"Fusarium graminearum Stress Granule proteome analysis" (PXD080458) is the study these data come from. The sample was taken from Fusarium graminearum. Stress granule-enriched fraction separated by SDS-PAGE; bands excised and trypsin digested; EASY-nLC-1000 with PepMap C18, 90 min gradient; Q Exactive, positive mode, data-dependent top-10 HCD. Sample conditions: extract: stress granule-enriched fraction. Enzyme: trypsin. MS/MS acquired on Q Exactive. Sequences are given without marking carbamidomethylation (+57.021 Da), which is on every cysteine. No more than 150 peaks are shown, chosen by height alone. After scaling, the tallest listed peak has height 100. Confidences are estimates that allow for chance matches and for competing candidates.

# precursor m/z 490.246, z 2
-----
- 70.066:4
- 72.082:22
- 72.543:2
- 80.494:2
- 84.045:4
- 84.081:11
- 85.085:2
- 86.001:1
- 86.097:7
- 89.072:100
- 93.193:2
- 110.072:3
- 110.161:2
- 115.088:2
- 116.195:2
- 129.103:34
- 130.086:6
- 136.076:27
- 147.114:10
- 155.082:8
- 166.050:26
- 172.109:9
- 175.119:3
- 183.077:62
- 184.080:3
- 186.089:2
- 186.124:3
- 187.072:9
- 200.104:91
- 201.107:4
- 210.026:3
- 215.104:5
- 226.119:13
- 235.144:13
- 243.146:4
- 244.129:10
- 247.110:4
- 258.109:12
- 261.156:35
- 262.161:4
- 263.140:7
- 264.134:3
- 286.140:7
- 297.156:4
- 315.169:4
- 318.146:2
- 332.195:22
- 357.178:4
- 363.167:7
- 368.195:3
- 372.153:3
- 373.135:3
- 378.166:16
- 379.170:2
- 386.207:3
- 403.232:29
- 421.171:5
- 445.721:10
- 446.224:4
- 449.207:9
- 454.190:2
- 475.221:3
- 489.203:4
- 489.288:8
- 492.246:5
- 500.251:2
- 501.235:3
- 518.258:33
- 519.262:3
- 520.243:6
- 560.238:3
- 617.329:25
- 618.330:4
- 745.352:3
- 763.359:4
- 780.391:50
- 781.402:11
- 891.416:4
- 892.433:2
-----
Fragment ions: 147.11 y1 +K; 261.16 y2 +N; 332.20 y3 +A; 403.23 y4 +A; 518.26 y5 +D; 617.33 y6 +V; 780.39 y7 +Y; 200.10 b2 +AQ; 363.17 b3 +Y; 129.10 y1-H2O; 130.09 y1-NH3; 243.15 y2-H2O; 244.13 y2-NH3; 315.17 y3-NH3; 386.21 y4-NH3; 500.25 y5-H2O; 501.24 y5-NH3; 763.36 y7-NH3; 891.42 y8-NH3; 445.72 y8-H2O^2; 183.08 b2-NH3; 560.24 b5-NH3; 172.11 a2; 186.09 internal AN; 187.07 internal DA; 215.10 internal VD; 235.14 internal YV-CO; 258.11 internal DAA; 263.14 internal YV; 286.14 internal VDA; 357.18 internal VDAA; 372.15 internal DAAN; 378.17 internal YVD; 449.21 internal YVDA; 72.08 imm. V; 84.05 imm. Q-NH3; 84.08 imm. K-NH3; 136.08 imm. Y; 85.09 imm. K-NH3 iso1; 184.08 b2-NH3 iso1; 201.11 b2 iso1; 262.16 y2 iso1; 379.17 internal YVD iso1; 446.22 y8-H2O^2 iso1; 519.26 y5 iso1; 618.33 y6 iso1
Top hit: AQYVDAANK, almost certain, 99%
PTMs: none; Calculated mass: 978.4771 Da; Cleavages seen: 7 of 8; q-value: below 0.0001; Organism: Gibberella zeae; Precursor neutral mass: 978.477 Da